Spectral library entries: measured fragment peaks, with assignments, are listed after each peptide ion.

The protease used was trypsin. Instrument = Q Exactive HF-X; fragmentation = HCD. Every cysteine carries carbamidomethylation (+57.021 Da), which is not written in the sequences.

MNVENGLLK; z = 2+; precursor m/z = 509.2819
102.06 = 148 <imm(E)>, 104.05 = 999 <imm(M)>, 120.08 = 431, 129.10 = 536 <y1-H2O>, 130.09 = 222 <y1-NH3>, 136.08 = 161
147.11 = 371 <y1>, 155.08 = 103, 173.09 = 271, 175.12 = 173, 186.13 = 121, 201.07 = 278
201.09 = 157, 201.13 = 122, 203.11 = 354, 229.07 = 231 <b2-NH3>, 231.10 = 198, 246.09 = 710 <b2>
260.20 = 211 <y2>, 285.16 = 97 <int NGL>, 288.21 = 413, 300.14 = 194, 411.25 = 197, 430.31 = 110 <y4>
524.33 = 100, 544.35 = 327 <y5>, 612.38 = 98, 621.39 = 160, 623.36 = 106, 655.38 = 113
670.42 = 107, 671.43 = 229, 673.40 = 500 <y6>, 688.37 = 163, 772.47 = 536 <y7>, 781.44 = 117
782.44 = 150, 786.45 = 159, 869.48 = 185 <y8-NH3>, 886.51 = 463 <y8>
Conf.: 0.99

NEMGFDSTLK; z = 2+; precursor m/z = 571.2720
102.06 = 290 <imm(E)>, 104.05 = 231 <imm(M)>, 120.08 = 259 <imm(F)>, 129.10 = 258 <y1-H2O>, 130.09 = 150 <y1-NH3>, 136.08 = 352
147.11 = 370 <y1>, 169.14 = 243, 171.08 = 135, 173.13 = 194, 181.06 = 149, 185.06 = 155
199.07 = 310, 201.13 = 111, 204.14 = 122, 215.14 = 137 <int TL>, 216.10 = 981 <a2>, 226.09 = 431 <b2-H2O>
244.10 = 917 <b2>, 260.20 = 161 <y2>, 361.25 = 115 <y3>, 373.21 = 194, 375.14 = 161 <b3>, 448.21 = 111
448.28 = 290 <y4>, 519.24 = 119, 547.28 = 110, 563.31 = 256 <y5>, 600.32 = 177, 694.35 = 126
695.35 = 162, 710.39 = 150 <y6>, 767.40 = 999 <y7>, 871.50 = 113, 898.45 = 849 <y8>, 940.44 = 119
944.52 = 130, 1027.48 = 218, 1028.53 = 312, 1037.47 = 187
Conf.: 0.99

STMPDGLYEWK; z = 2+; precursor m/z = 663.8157
104.05 = 378 <imm(M)>, 129.10 = 99 <y1-H2O>, 147.11 = 132 <y1>, 171.08 = 87 <b2-H2O>, 175.12 = 106, 177.10 = 82
189.09 = 154 <b2>, 196.15 = 92, 197.13 = 145, 199.18 = 89, 214.16 = 189, 227.18 = 64
242.15 = 64, 246.16 = 83, 248.16 = 101, 254.15 = 734, 272.16 = 310, 302.12 = 84 <b3-H2O>
333.20 = 87 <y2>, 357.25 = 113, 359.24 = 70, 385.25 = 157, 411.23 = 79, 472.33 = 72
504.25 = 176 <y8++>, 601.38 = 147, 645.36 = 70, 646.35 = 87, 654.36 = 255, 716.40 = 296
795.42 = 79 <y6>, 827.44 = 77, 844.46 = 582, 868.49 = 83, 910.44 = 67 <y7>, 943.53 = 999
983.53 = 64, 1007.50 = 342 <y8>, 1056.62 = 246, 1084.58 = 130
Conf.: 0.99

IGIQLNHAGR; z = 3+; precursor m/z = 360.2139
101.07 = 352 <imm(Q)>, 110.07 = 85 <imm(H)>, 131.12 = 59, 143.12 = 999 <a2>, 171.12 = 395 <b2>, 175.12 = 117 <y1>
182.13 = 70, 183.12 = 65, 197.13 = 53, 214.16 = 69 <int IQ-CO>, 220.62 = 115 <y4++>, 225.13 = 54
232.14 = 195 <y2>, 242.15 = 147 <int IQ>, 260.62 = 48, 277.65 = 76 <y5++>, 299.18 = 343 <int GIQ>, 303.18 = 298 <y3>
334.19 = 117 <y6++>, 351.21 = 87, 380.70 = 66, 381.20 = 140, 389.22 = 463, 389.71 = 734 <y7-NH3++>
393.23 = 111, 398.22 = 231 <y7++>, 437.24 = 51, 440.24 = 324 <y4>, 448.24 = 46, 454.76 = 102 <y8++>
465.76 = 58, 474.76 = 125 <y9-NH3++>, 483.27 = 407 <y9++>, 492.30 = 151, 537.26 = 86 <y5-NH3>, 554.29 = 626 <y5>
650.35 = 76 <y6-NH3>, 667.37 = 691 <y6>, 778.41 = 223 <y7-NH3>, 795.43 = 431 <y7>
Conf.: 0.99